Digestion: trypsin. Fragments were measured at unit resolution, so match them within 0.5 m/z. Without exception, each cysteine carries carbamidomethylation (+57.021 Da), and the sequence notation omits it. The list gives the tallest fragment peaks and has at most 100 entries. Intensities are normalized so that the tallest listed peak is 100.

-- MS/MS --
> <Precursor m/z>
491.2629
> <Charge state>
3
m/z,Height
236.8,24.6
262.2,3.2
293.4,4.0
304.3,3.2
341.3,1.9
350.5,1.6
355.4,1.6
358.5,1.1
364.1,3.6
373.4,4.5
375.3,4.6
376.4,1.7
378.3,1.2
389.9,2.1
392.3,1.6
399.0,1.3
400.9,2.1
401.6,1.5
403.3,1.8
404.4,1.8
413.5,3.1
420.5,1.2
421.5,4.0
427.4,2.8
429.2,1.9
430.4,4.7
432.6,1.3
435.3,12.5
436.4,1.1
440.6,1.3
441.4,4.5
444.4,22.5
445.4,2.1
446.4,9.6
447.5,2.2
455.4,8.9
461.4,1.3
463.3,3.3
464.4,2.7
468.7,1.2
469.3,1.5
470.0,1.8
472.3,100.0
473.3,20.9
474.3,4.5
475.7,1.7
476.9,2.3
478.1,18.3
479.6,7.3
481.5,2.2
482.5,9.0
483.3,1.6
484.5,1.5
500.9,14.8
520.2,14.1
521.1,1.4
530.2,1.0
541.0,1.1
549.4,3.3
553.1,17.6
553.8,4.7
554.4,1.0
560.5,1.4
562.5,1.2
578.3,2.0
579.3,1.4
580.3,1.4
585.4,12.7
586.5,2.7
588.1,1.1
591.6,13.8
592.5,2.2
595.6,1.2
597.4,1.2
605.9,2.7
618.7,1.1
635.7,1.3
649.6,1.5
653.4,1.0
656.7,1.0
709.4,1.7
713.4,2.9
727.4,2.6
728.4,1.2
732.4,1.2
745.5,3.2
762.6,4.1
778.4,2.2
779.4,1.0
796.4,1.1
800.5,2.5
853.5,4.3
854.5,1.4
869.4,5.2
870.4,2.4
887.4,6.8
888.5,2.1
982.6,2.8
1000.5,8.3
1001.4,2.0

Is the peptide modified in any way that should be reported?
The answer is no.

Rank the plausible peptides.
ELHSLFCLPLSR
Match confidence: almost certain

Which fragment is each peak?
262.2 -> y2 | 375.3 -> y3 | 472.3 -> y4 | 236.8 -> y4++ | 585.4 -> y5 | 745.5 -> y6 | 373.4 -> y6++ | 727.4 -> b6 | 887.4 -> b7 | 444.4 -> b7++ | 1000.5 -> b8 | 500.9 -> b8++ | 549.4 -> b9++ | 605.9 -> b10++ | 435.3 -> b7-H2O++ | 982.6 -> b8-H2O | 473.3 -> y4 iso1 | 586.5 -> y5 iso1 | 728.4 -> b6 iso1 | 888.5 -> b7 iso1 | 1001.4 -> b8 iso1

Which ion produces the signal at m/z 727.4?
m/z 727.4 is due to b6, that is, the first 6 residues (ELHSLF), charge 1+.

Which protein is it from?
Ufm1-specific protease 2 (A0A8W8L371), residues 356 to 367; it is shared, with other genes numbering 3.